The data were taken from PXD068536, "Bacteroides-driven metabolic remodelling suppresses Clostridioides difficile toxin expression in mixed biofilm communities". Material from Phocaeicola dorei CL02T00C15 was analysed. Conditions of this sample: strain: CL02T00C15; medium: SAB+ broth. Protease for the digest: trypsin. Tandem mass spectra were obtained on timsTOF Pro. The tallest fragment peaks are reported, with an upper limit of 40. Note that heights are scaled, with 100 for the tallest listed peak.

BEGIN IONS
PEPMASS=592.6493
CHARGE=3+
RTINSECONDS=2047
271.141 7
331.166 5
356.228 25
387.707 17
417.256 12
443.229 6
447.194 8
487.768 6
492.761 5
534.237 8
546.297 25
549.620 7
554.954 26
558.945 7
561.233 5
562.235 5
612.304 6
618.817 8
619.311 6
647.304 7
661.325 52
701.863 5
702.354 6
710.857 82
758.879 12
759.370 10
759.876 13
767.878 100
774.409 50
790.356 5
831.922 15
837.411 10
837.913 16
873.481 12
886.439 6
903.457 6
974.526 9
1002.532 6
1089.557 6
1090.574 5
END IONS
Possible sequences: {"EM(ox)LKKQESVEGLVNR": 0.55, "something else": 0.45}
Neutral mass: 1774.926 Da
What each peak is: 387.71 b6++; 443.23 b7-H2O++; 492.76 y9-H2O++; 774.41 b6+; 873.48 y8+; 886.44 b7-NH3+; 903.46 b7+; 1002.53 y9+; 1089.56 b9+